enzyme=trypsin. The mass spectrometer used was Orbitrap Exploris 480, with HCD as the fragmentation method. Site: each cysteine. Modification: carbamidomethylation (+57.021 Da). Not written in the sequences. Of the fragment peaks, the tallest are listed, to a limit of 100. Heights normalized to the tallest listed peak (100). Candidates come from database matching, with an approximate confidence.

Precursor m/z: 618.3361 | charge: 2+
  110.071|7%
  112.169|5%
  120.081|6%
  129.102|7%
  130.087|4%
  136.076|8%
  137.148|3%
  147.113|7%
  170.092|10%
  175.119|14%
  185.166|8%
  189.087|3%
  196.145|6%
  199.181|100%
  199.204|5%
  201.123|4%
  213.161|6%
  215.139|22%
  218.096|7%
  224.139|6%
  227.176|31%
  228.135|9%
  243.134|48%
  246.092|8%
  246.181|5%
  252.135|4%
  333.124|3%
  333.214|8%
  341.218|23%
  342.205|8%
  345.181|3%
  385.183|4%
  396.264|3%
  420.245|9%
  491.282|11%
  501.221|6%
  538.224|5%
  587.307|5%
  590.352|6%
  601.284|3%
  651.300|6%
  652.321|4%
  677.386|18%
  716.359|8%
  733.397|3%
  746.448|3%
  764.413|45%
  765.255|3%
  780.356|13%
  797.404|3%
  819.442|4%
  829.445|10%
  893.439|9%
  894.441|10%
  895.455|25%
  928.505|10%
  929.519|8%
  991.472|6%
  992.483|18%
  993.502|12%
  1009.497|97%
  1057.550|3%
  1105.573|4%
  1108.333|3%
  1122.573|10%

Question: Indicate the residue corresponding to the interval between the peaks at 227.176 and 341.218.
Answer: They sit 114.042 apart, and that matches asparagine (N) (residue mass 114.043).

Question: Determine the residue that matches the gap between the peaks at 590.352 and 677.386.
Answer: The spacing of 87.034 matches serine (S), whose residue mass is 87.032.

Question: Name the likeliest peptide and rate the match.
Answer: IINMSSVASSVK, 99%

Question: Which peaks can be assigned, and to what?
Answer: 199.18 (a2+); 1009.50 (y10+); 764.41 (y8+); 227.18 (b2+); 895.46 (y9+); 341.22 (b3+); 677.39 (y7+); 491.28 (y5+); 1122.57 (y11+); 420.25 (y4+); 228.14 (int(IN)); 246.09 (int(NM)); 333.21 (y3+); 218.10 (int(NM-CO)); 129.10 (y1-H2O+); 147.11 (y1+); 590.35 (y6+); 246.18 (y2+); 130.09 (y1-NH3+); 333.12 (int(NMS))

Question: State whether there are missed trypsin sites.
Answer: No missed cleavages.

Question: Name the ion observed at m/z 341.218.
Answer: m/z 341.218: b3+, the first 3 residues (IIN), charge 1+.

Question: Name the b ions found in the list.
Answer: b2 and b3.

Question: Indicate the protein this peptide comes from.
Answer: Dehydrogenase/reductase SDR family member 6 (BDH2, Q9BUT1), residues 128 to 139.